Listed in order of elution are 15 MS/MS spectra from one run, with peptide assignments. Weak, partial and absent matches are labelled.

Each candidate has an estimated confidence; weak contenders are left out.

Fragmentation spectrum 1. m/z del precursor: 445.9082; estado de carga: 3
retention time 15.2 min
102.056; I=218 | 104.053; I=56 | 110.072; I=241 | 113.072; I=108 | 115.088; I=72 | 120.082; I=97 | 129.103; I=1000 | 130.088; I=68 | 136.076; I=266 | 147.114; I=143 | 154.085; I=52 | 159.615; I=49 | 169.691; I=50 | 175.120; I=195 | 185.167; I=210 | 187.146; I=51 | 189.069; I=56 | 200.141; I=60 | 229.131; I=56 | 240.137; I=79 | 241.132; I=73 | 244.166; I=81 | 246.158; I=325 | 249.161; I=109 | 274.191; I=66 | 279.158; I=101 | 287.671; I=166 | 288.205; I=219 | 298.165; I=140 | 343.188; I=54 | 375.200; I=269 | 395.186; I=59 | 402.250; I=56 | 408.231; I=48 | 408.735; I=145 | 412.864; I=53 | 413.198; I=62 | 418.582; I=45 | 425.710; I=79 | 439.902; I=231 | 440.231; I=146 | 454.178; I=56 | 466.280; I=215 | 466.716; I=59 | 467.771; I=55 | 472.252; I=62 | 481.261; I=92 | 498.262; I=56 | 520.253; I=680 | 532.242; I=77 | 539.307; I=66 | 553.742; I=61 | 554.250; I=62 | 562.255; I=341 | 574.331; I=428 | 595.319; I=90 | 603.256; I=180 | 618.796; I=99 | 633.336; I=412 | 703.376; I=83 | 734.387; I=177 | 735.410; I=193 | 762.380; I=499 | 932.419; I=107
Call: no reliable match

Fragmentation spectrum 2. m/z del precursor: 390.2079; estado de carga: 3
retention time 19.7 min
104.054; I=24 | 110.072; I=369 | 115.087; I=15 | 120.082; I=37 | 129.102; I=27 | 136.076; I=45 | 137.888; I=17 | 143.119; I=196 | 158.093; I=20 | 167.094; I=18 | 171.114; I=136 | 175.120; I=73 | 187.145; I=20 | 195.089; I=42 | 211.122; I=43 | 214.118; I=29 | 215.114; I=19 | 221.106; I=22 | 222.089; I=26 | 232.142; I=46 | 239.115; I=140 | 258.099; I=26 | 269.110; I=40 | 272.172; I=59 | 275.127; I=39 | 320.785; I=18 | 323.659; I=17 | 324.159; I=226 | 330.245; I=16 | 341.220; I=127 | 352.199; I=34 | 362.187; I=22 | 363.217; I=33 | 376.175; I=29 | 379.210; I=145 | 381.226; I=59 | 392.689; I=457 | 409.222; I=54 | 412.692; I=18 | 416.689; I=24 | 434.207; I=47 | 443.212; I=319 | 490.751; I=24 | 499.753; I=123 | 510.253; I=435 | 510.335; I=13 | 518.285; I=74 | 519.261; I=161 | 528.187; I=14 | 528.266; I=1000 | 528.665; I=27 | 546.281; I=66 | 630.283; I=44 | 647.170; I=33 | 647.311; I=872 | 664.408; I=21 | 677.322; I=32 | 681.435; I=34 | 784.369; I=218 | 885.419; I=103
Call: LGLTHHMFGR 0.99
Elemental formula: C52H81N17O12S
Calculated monoisotopic mass: 1167.5971 Da
Precursor error: +4.0 ppm
Intensity explained: 85%
Termini: one end was not made by the enzyme
Fragment assignments: 104.054 (immonium M), 110.072 (immonium H), 120.082 (immonium F), 143.119 (a2), 158.093 (y1-NH3), 171.114 (b2), 175.120 (y1), 211.122 (internal TH-CO), 215.114 (y2-NH3), 221.106 (internal TH-H2O), 232.142 (y2), 239.115 (internal TH), 269.110 (internal HM), 275.127 (internal HH), 324.159 (y5 2+), 352.199 (internal LTH), 362.187 (y3-NH3), 376.175 (internal THH), 379.210 (y3), 392.689 (y6 2+), 409.222 (internal GLTH), 434.207 (y7-H2O 2+), 443.212 (y7 2+), 490.751 (y8-H2O 2+), 499.753 (y8 2+), 510.253 (y4), 519.261 (y9-H2O 2+), 528.266 (y9 2+), 630.283 (y5-NH3), 647.311 (y5), 784.369 (y6), 885.419 (y7)

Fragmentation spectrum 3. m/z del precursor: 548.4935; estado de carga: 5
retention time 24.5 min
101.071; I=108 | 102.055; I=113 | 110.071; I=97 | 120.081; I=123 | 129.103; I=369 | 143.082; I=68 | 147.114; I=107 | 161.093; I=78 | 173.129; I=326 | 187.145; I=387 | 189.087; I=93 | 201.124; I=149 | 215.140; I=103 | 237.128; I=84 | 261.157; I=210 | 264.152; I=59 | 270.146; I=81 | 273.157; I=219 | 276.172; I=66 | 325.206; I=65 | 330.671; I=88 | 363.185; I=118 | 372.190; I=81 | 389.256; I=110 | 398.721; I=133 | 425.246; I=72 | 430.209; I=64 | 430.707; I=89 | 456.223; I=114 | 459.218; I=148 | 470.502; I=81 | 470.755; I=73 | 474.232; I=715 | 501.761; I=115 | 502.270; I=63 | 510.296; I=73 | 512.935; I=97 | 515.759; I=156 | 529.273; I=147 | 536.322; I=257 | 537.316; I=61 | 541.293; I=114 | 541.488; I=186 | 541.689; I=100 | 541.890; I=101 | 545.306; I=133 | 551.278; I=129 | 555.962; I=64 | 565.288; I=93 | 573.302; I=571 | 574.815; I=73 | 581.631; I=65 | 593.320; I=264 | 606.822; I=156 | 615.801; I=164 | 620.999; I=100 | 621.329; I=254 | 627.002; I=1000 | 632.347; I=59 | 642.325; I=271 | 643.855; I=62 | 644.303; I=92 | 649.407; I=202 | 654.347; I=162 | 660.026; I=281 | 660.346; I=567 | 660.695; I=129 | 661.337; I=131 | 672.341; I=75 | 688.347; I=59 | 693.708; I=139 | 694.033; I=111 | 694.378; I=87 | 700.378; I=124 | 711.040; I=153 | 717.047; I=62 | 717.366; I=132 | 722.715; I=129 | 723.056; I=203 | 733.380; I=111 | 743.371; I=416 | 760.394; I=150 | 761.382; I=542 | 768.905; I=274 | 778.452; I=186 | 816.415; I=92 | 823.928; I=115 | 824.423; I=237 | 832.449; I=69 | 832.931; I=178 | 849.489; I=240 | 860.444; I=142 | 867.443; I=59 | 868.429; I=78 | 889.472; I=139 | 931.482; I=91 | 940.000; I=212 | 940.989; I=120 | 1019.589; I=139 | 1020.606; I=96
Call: SR[Methyl]E[Methyl]TVSTATLQHNHEGLAELFKNK 0.85
Elemental formula: C118H192N36O39
Calculated monoisotopic mass: 2737.4147 Da
Precursor error: +6.0 ppm
Intensity explained: 35%
Fragment assignments: 101.071 (immonium Q), 102.055 (immonium E), 110.071 (immonium H), 120.081 (immonium F), 129.103 (y1-H2O), 147.114 (y1), 261.157 (y2), 325.206 (y5 2+), 389.256 (y3), 425.246 (y7 2+), 502.270 (b4), 510.296 (y9 2+), 512.935 (y13 3+), 536.322 (y4), 574.815 (y10 2+), 593.320 (y15 3+), 627.002 (y16 3+), 649.407 (y5), 700.378 (y12 2+), 760.394 (y13-NH3 2+), 768.905 (y13 2+), 778.452 (y6), 823.928 (y14-H2O 2+), 824.423 (y14-NH3 2+), 832.449 (y7-NH3), 832.931 (y14 2+), 849.489 (y7), 860.444 (b8), 889.472 (y15 2+), 931.482 (y16-NH3 2+), 940.000 (y16 2+), 1019.589 (y9)

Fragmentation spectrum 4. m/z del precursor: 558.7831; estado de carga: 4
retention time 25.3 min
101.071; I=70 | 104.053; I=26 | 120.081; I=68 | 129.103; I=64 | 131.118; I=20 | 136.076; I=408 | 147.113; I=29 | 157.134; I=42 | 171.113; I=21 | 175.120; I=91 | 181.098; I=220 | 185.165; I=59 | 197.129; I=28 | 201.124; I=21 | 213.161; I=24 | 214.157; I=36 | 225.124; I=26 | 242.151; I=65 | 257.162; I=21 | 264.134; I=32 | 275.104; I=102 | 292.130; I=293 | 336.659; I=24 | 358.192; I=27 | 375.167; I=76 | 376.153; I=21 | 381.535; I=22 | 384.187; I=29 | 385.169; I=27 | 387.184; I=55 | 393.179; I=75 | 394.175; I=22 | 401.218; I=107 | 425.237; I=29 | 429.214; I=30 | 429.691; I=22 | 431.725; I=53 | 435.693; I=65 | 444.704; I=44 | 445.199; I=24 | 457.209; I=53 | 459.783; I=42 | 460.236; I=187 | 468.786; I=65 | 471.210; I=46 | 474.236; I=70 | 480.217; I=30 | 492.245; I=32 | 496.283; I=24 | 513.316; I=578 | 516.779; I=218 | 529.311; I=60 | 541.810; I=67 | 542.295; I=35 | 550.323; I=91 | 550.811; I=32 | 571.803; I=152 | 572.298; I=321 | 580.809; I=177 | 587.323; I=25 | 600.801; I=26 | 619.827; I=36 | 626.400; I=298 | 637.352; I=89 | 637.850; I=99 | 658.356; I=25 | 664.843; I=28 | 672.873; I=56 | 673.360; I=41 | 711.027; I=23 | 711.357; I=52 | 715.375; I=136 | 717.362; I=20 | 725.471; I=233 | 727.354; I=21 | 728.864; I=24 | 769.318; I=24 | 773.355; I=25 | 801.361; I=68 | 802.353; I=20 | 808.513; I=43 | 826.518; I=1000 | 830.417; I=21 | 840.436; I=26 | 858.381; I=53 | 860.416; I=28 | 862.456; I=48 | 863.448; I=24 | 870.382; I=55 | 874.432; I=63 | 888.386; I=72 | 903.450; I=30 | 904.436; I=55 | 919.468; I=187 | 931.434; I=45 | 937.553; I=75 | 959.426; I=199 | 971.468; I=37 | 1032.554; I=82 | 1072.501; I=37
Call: T[Dehydrated]PERDGYSAIQLGFGEKPER 0.75; alternatively TPERD[Dehydrated]GYSAIQLGFGEKPER 0.05
The fragments leave the site open.
Fragment assignments for the leading candidate: 101.071 (immonium Q), 120.081 (immonium F), 136.076 (immonium Y), 171.113 (internal LG), 175.120 (y1), 181.098 (b2), 214.157 (internal IQ-CO), 242.151 (internal IQ), 292.130 (b3-H2O), 358.192 (y6 2+), 384.187 (y3-NH3), 401.218 (y3), 425.237 (y11 3+), 431.725 (y7 2+), 435.693 (b8-H2O 2+), 444.704 (b8 2+), 460.236 (y8 2+), 471.210 (b9-H2O 2+), 480.217 (b9 2+), 516.779 (y9 2+), 529.311 (y4), 571.803 (y10-H2O 2+), 572.298 (y10-NH3 2+), 580.809 (y10 2+), 637.352 (y11 2+), 637.850 (y11 2+ isotope), 658.356 (y5), 672.873 (y12 2+), 715.375 (y6), 801.361 (b7), 862.456 (y7), 870.382 (b8-H2O), 888.386 (b8), 919.468 (y8), 931.434 (a9), 959.426 (b9), 1032.554 (y9), 1072.501 (b10)

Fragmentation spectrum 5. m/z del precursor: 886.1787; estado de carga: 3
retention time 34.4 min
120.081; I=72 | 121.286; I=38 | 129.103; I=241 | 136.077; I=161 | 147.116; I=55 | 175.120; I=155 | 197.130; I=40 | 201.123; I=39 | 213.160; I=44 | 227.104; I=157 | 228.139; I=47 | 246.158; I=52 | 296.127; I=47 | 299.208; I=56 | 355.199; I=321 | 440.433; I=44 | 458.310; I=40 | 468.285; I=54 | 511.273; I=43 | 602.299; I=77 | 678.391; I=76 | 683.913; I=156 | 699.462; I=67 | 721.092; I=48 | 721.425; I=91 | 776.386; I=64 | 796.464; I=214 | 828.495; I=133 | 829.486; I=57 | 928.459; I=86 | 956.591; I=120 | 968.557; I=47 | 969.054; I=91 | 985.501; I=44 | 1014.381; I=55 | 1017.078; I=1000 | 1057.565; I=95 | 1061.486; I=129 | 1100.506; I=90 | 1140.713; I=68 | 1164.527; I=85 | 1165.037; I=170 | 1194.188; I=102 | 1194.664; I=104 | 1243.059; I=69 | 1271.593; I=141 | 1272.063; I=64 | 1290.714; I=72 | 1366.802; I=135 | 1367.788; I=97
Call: no peptide assigned

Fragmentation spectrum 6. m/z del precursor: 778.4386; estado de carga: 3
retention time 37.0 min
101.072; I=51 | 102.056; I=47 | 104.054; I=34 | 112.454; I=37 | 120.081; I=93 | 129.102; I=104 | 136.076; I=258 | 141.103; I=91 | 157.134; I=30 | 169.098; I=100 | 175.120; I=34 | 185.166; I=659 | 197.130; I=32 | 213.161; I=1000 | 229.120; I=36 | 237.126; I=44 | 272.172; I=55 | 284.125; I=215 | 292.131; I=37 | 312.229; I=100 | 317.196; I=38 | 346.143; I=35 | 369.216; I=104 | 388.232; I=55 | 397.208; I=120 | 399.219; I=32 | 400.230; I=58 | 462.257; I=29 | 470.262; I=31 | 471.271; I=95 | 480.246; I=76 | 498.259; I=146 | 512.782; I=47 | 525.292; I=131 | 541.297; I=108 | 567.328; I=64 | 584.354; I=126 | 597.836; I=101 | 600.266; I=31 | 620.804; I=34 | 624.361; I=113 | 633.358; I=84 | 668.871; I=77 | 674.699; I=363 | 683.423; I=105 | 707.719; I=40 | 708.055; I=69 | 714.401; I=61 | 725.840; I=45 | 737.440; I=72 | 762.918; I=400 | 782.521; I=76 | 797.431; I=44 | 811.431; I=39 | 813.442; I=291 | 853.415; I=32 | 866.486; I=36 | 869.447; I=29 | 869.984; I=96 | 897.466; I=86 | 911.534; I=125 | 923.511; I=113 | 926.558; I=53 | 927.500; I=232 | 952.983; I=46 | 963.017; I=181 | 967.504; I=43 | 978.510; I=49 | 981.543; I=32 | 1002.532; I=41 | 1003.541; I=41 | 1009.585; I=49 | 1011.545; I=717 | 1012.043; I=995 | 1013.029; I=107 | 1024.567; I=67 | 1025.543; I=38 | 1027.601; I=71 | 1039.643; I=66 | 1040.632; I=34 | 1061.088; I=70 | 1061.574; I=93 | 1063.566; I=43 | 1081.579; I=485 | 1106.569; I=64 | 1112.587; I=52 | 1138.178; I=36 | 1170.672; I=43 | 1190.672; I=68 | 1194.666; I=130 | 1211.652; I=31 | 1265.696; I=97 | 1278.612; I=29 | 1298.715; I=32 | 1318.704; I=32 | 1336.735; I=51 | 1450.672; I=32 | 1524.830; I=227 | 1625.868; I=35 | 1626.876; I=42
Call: unassigned

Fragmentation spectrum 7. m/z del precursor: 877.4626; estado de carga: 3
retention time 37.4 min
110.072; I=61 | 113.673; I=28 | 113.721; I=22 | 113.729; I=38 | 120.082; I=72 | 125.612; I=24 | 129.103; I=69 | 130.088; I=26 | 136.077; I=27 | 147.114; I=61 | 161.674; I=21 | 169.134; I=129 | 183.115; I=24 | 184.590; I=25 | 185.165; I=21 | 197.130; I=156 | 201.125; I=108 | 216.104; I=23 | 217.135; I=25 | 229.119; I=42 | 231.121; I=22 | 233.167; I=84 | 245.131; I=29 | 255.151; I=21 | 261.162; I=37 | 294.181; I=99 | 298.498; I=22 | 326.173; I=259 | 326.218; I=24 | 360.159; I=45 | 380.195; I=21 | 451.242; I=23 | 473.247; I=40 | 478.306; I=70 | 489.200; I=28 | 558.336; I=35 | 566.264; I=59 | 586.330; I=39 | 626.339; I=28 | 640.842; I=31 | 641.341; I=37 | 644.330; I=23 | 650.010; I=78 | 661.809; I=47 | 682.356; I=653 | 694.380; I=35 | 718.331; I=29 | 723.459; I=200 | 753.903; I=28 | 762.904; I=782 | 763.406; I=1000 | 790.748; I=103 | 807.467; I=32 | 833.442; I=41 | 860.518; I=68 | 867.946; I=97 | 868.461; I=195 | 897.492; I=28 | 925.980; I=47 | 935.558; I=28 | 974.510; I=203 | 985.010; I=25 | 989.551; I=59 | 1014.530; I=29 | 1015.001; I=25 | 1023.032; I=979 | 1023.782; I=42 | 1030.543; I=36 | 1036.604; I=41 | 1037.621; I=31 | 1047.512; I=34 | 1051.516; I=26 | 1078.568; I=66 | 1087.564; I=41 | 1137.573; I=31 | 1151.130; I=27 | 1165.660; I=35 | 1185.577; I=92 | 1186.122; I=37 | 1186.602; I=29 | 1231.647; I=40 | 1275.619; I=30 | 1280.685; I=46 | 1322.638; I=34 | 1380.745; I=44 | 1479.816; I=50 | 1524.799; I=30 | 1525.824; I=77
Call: unassigned

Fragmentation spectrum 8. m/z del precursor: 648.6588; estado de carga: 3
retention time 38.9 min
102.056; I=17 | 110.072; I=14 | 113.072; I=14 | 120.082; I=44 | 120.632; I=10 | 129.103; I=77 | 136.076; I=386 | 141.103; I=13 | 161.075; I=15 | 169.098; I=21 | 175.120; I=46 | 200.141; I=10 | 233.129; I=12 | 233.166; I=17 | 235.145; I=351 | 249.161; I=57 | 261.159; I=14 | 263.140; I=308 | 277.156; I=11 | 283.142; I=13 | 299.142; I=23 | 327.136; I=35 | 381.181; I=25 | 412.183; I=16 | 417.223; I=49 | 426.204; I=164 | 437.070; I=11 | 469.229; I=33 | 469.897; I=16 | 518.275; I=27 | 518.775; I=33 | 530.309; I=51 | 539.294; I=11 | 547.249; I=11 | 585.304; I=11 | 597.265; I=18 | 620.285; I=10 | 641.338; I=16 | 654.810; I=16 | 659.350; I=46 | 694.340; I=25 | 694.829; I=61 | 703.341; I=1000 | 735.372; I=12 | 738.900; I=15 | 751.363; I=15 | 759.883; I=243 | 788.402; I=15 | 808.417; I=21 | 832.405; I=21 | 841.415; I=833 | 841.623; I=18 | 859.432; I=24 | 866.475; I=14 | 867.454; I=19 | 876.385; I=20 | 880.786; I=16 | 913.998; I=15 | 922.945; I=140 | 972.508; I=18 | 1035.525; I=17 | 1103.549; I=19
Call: VYYIPANELAEELGNAR with a sodium ion in place of a proton (+21.982 Da) (unlocalised) 0.90
Fragment assignments: 102.056 (immonium E), 136.076 (immonium Y), 141.103 (internal PA-CO), 169.098 (internal PA), 175.120 (y1), 235.145 (a2), 249.161 (internal YI-CO), 263.140 (b2), 277.156 (internal YI), 283.142 (internal PAN), 299.142 (internal YY-CO), 327.136 (internal YY), 417.223 (y4), 426.204 (b3), 530.309 (y5), 539.294 (b4), 547.249 (internal PANE[Cation:Na]L), 641.338 (y6-H2O), 654.810 (y12 2+), 659.350 (y6), 694.340 (y13-H2O 2+), 694.829 (y13-NH3 2+), 703.341 (y13 2+), 751.363 (y14-NH3 2+), 759.883 (y14 2+), 788.402 (y7), 832.405 (y15-H2O 2+), 841.415 (y15 2+), 859.432 (y8), 922.945 (y16 2+), 972.508 (y9)

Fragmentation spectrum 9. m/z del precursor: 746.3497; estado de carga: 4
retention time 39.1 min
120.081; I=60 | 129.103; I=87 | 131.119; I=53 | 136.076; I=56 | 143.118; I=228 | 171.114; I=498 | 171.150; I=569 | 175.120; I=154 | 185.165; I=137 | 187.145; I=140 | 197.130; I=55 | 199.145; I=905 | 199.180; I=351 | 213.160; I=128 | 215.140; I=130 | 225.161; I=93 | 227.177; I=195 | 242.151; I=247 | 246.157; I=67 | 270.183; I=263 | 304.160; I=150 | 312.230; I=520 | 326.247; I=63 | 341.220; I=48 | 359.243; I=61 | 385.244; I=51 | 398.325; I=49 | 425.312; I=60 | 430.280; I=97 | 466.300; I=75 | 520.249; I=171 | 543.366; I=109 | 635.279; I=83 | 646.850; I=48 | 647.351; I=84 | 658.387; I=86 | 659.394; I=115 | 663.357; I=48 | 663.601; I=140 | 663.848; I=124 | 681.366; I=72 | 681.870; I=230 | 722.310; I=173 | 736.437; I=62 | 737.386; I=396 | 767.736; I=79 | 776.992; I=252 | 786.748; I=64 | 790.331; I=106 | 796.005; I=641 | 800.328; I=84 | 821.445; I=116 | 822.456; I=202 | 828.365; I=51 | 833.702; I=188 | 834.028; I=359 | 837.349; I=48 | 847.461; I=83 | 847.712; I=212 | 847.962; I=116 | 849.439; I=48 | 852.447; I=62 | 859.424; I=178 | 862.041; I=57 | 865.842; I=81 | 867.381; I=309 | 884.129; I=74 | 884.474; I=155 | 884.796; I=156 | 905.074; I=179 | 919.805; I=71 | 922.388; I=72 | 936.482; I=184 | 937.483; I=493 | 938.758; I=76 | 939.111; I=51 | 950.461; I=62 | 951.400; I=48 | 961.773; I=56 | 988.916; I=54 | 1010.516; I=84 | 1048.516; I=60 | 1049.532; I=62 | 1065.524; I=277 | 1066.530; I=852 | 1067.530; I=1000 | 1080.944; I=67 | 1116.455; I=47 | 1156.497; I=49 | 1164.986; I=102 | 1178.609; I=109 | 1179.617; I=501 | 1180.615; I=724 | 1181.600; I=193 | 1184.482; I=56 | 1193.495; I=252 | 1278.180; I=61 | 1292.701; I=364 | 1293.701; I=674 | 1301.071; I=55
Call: unknown

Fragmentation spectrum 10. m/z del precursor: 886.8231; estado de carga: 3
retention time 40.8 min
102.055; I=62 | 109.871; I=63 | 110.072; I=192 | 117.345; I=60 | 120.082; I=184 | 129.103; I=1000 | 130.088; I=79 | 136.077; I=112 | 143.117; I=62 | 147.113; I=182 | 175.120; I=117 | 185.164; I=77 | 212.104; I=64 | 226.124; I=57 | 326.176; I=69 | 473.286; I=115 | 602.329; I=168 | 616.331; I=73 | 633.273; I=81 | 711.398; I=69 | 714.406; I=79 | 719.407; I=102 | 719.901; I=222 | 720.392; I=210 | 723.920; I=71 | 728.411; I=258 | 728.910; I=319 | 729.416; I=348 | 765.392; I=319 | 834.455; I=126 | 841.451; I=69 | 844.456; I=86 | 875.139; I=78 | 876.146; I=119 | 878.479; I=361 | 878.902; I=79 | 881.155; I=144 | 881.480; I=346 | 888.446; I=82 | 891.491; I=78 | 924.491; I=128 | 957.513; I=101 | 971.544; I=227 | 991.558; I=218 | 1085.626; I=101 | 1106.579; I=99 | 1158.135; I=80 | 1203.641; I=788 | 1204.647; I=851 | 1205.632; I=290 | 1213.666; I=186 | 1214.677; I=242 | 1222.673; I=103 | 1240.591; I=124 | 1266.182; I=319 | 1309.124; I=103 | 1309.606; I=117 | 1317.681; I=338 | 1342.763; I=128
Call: no reliable match

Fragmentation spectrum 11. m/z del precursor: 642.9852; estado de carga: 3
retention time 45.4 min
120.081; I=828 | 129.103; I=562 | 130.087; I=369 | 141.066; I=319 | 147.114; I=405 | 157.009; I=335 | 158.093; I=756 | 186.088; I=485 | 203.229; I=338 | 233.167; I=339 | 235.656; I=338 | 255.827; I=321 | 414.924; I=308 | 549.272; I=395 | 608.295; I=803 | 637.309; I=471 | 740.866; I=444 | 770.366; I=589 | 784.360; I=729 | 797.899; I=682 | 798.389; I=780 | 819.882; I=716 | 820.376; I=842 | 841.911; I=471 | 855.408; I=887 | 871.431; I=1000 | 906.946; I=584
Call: NAFNIGLPIFESPEAAAK with a calcium ion in place of two protons (+37.947 Da); the site is not settled 0.40
Fragment assignments: 120.081 (immonium F), 129.103 (y1-H2O), 130.087 (y1-NH3), 147.114 (y1), 158.093 (a2), 186.088 (b2), 637.309 (precursor-NH3 3+), 740.866 (y14 2+), 797.899 (y15 2+), 871.431 (y16 2+), 906.946 (y17 2+)

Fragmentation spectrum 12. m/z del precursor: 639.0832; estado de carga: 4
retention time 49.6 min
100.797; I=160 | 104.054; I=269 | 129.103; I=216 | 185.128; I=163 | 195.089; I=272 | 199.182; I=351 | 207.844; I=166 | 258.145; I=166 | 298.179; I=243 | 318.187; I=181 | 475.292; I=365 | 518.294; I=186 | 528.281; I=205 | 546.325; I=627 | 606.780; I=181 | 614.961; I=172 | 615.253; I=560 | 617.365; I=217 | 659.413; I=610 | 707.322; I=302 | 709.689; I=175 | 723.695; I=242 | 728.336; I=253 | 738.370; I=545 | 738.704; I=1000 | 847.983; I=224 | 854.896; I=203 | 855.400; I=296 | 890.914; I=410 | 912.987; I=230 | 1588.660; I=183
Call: GHYQEIMEQLDHLNALLASIQK picked at isotope +2 0.45; alternatively GHYQEIMEQLDHLN[Deamidated]ALLASIQK picked at isotope +1 0.30; alternatively GHYQEIMEQ[Deamidated]LDHLNALLASIQK picked at isotope +1 0.10
The extra dalton could be deamidation or an isotope peak.
Fragment assignments for the leading candidate: 104.054 (immonium M), 129.103 (y1-H2O), 195.089 (b2), 258.145 (y2-NH3), 475.292 (y4), 546.325 (y5), 606.780 (b10-NH3 2+), 615.253 (b5), 659.413 (y6), 728.336 (b6), 854.896 (b14 2+), 855.400 (b14 2+ isotope)

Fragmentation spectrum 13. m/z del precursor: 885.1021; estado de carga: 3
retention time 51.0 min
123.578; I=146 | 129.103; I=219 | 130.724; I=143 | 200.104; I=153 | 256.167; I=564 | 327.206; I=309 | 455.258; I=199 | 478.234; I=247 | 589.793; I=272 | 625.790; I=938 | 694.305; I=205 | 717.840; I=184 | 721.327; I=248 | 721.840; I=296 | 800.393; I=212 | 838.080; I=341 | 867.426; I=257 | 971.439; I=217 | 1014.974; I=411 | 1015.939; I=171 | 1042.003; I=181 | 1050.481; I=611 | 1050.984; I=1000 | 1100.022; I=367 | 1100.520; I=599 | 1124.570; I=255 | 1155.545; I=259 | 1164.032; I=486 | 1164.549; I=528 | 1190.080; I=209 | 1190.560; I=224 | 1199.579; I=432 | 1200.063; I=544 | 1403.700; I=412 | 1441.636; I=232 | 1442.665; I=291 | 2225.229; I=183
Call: AAIAQVASISANDPSIGELISEAMEK and a potassium ion in place of a proton (+37.956 Da), position not fixed by the fragments 0.40
Fragment assignments: 129.103 (y1-H2O), 256.167 (b3), 327.206 (b4), 455.258 (b5), 478.234 (y4), 694.305 (y6), 971.439 (y18 2+), 1014.974 (y19 2+), 1050.481 (y20 2+), 1050.984 (y20 2+ isotope), 1100.022 (y21 2+), 1100.520 (y21 2+ isotope), 1155.545 (y22-NH3 2+), 1164.032 (y22 2+), 1190.560 (y23-H2O 2+), 1199.579 (y23 2+), 1403.700 (y13)

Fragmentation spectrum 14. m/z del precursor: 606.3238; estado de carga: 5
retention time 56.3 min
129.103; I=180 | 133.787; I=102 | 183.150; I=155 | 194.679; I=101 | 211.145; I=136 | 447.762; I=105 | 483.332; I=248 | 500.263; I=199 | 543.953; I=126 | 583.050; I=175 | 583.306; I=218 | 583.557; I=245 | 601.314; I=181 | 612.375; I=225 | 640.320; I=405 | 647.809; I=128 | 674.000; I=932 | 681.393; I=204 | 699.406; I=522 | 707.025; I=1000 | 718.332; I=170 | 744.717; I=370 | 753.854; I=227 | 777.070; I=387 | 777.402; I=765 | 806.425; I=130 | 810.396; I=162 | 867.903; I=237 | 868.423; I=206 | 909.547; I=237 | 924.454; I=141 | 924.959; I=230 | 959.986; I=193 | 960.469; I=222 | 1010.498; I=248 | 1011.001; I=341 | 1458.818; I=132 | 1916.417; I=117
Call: KVALAESPLVTALDLAAAVAGAGAEVTGGNPR plus a calcium ion in place of two protons (+37.947 Da), site not determined 0.40
Fragment assignments: 211.145 (b2-NH3), 483.332 (b5), 500.263 (y5), 583.306 (y6-H2O), 601.314 (y6), 612.375 (b6), 681.393 (b7-H2O), 699.406 (b7), 718.332 (y16 2+), 753.854 (y17 2+), 810.396 (y18 2+), 867.903 (y19 2+), 909.547 (b9), 924.454 (y20 2+), 924.959 (y20 2+ isotope), 959.986 (y21 2+), 1010.498 (y22 2+), 1011.001 (y22 2+ isotope)

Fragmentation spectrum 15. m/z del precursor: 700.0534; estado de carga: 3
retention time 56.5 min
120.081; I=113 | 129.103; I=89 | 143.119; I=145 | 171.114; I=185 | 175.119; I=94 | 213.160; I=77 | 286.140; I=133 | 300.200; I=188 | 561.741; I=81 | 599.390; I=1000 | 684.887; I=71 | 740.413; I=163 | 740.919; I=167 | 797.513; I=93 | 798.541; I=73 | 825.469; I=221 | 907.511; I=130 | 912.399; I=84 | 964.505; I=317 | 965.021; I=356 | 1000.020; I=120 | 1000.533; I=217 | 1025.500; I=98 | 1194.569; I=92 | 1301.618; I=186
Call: VADYGIVGDLFEVVPLLTR plus a sodium ion in place of a proton (+21.982 Da), site not determined 0.90
Fragment assignments: 120.081 (immonium F), 143.119 (a2), 171.114 (b2), 175.119 (y1), 213.160 (internal IV), 286.140 (b3), 300.200 (y5 2+), 599.390 (y5), 740.413 (y13 2+), 740.919 (y13 2+ isotope), 797.513 (y7), 825.469 (y15 2+), 912.399 (b9), 964.505 (y17 2+), 1000.020 (y18 2+), 1025.500 (b10), 1301.618 (b12)

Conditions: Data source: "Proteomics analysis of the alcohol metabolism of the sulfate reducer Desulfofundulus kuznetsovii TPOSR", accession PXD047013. Organism: Desulfofundulus sp. TPOSR. Conditions of this sample: strain: TPOSR (DSM 110707); genome: GCF_011393055.1; material: cells; treatment: lactate (20 mM) as electron donor; time: mid-exponential phase. The peptides result from digestion with trypsin. Fragmentation: HCD; instrument: Orbitrap Exploris 480.